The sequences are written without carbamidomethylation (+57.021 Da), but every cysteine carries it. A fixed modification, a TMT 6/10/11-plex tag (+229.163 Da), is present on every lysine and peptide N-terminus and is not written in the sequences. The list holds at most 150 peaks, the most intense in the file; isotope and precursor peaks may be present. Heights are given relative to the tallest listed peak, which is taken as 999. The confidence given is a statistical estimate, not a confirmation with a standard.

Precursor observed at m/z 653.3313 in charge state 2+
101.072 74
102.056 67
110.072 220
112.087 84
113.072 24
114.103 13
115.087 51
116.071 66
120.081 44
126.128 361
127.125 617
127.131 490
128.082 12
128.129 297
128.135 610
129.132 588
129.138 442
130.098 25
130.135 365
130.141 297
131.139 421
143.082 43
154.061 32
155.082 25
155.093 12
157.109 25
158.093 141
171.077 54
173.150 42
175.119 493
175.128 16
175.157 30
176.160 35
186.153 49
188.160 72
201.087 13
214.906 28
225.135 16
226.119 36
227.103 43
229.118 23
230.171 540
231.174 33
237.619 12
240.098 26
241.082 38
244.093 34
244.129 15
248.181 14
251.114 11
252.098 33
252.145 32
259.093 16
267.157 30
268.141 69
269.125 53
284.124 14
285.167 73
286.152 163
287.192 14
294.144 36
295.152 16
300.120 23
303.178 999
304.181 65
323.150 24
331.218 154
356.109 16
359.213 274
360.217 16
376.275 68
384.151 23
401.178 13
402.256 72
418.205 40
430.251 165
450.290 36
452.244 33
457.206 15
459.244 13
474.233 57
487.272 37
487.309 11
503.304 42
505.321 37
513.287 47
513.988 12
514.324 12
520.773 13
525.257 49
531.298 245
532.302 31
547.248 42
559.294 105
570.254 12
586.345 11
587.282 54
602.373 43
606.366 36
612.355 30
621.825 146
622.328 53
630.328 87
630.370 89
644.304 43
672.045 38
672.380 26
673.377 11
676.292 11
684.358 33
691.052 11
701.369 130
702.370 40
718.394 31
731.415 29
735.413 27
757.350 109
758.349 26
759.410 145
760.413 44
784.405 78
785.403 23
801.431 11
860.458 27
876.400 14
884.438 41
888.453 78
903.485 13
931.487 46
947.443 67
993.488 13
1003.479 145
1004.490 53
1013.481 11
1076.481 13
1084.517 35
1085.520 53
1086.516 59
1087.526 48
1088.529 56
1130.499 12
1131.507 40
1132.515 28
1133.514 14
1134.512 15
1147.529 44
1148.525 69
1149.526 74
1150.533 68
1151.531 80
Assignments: imm(Q) 101.07 | imm(E) 102.06 | imm(R-NH3) 112.09 | tag reporter 126.13 | tag reporter 127.13 | tag reporter 127.13 | tag reporter 128.13 | tag reporter 128.14 | tag reporter 129.13 | tag reporter 129.14 | tag reporter 130.14 | tag reporter 130.14 | tag reporter 131.14 | y1-H2O 157.11 | y1-NH3 158.09 | y1 175.12 | internal-VE 229.12 | cleaved tag 230.17 | cleaved tag 13C 231.17 | internal-EE-H2O 241.08 | internal-DQ 244.09 | internal-EE 259.09 | y2-H2O 285.17 | y2-NH3 286.15 | y2 303.18 | y2 13C 304.18 | a1 331.22 | b1 359.21 | b1 13C 360.22 | y3-NH3 401.18 | a2 402.26 | y3 418.21 | b2 430.25 | a3 503.30 | b3-H2O 513.29 | b3 531.30 | b3 13C 532.30 | y4 547.25 | a4 602.37 | b4-H2O 612.36 | b4 630.37 | y5 676.29 | a5 731.42 | y6-H2O 757.35 | y6-H2O 13C 758.35 | b5 759.41 | b5 13C 760.41 | a6 860.46 | y7 876.40 | b6 888.45 | y8 947.44 | b7 1003.48 | b7 13C 1004.49
Ranked matches:
1) Q[Deamidated]ATVEEDQR (prob. 99%)
Modifications: deamidation on Q1
Formula: C50[13C]4H89N14[15N]O22
Error: +5.3 ppm
Explained intensity: 72%
Bond coverage: 8 of 8
Protein match: Titin (Ttn, A2ASS6)
Taxon: Mus musculus
Order not shown by the fragments: none

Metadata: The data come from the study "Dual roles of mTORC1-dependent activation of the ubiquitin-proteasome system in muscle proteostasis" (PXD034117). Biological source: Mus musculus. The sample: material: skeletal muscle. Proteolysis was carried out with trypsin. Measured on Q Exactive HF.